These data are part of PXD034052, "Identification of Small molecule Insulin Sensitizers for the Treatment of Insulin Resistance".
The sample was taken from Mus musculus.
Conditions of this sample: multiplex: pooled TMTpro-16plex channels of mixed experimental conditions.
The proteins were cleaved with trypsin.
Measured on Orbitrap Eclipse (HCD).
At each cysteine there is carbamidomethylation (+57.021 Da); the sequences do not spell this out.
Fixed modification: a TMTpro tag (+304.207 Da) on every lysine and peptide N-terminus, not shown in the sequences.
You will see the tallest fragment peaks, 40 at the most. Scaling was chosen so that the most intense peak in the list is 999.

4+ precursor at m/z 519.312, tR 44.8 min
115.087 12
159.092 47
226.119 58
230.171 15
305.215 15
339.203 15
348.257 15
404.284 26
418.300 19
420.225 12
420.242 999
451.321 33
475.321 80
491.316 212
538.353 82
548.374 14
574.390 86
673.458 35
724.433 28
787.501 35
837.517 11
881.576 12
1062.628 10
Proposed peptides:
#1 VAVVNPQPQLWSK, 0.99
Molecular formula: C84[13C]14H158N20[15N]4O24
Matched intensity: 27%
From protein: Ras association (RalGDS/AF-6) and pleckstrin homology domains 1 (Raph1, F2Z3U3)
Taxon: Mus musculus
Observed mass: 2073.219 Da
Stretches of unproven order: P6-Q7, P8-Q9
Explained peaks: 159.092: Imm-W, 305.215: cleaved tag, 339.203: int. PQL, 404.284: b1, 451.321: y1, 475.321: b2, 538.353: y2, 574.390: b3, 673.458: b4, 724.433: y3, 787.501: b5, 837.517: y4, 1062.628: y6